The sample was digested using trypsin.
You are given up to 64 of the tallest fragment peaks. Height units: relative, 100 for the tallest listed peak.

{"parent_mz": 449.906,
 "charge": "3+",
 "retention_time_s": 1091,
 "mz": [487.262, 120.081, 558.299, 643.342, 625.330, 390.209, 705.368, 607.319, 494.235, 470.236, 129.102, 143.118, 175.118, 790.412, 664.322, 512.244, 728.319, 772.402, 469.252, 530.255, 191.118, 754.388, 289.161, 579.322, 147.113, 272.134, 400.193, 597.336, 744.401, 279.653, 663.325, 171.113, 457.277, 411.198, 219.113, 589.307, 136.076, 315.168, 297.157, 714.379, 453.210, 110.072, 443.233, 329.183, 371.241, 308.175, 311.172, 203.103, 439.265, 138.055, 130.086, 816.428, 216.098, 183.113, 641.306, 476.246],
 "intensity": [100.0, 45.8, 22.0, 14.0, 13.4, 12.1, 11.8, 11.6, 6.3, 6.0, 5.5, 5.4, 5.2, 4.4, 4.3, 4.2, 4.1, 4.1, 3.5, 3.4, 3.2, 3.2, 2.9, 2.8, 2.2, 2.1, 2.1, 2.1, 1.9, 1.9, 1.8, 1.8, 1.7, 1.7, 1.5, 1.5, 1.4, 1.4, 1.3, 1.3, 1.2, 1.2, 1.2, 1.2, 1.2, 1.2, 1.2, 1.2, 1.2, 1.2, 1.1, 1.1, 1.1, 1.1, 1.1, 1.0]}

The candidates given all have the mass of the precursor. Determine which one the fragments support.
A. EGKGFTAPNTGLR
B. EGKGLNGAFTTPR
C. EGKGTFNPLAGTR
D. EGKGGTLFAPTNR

D fits best. b and y ions matched to peaks: 3 for A, 3 for B, 2 for C and 11 for D.

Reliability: 0.99
Annotated peaks:
175.118,y1
289.161,y2
390.209,y3
487.262,y4
558.299,y5
279.653,y5++
705.368,y6
315.168,b3
530.255,b6
643.342,b7
790.412,b8
272.134,y2-NH3
469.252,y4-H2O
470.236,y4-NH3
297.157,b3-H2O
411.198,b5-H2O
512.244,b6-H2O
625.330,b7-H2O
772.402,b8-H2O
191.118,internal-FA-CO
216.098,internal-TN
219.113,internal-FA
329.183,internal-GGTL
120.081,imm. F